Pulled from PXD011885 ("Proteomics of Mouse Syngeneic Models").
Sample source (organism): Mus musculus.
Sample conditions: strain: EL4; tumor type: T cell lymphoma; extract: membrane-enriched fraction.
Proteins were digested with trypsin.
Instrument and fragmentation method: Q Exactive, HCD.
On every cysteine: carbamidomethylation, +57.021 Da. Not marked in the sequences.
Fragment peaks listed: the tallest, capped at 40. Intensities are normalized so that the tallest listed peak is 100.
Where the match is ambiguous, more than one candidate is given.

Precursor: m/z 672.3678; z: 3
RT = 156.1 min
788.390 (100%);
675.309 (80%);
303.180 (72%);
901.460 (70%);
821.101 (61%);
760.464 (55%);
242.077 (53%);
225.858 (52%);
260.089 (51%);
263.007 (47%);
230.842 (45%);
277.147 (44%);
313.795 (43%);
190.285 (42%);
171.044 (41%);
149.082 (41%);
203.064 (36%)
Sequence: DSGLFGIPLTILLEQDQR
Confidence: highly likely, 90%
Alternative assignments: none close
Elemental formula: C90H147N23O29
Monoisotopic mass: 2014.0735 Da
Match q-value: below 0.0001
Neutral mass: 2014.082 Da
Order taken from the database: D1-S2, L4-I11, E14-D16, Q17-R18
What each peak is:
m/z 203.064: b2
m/z 242.077: b3-H2O
m/z 260.089: b3
m/z 303.180: y2
m/z 675.309: y5
m/z 788.390: y6
m/z 901.460: y7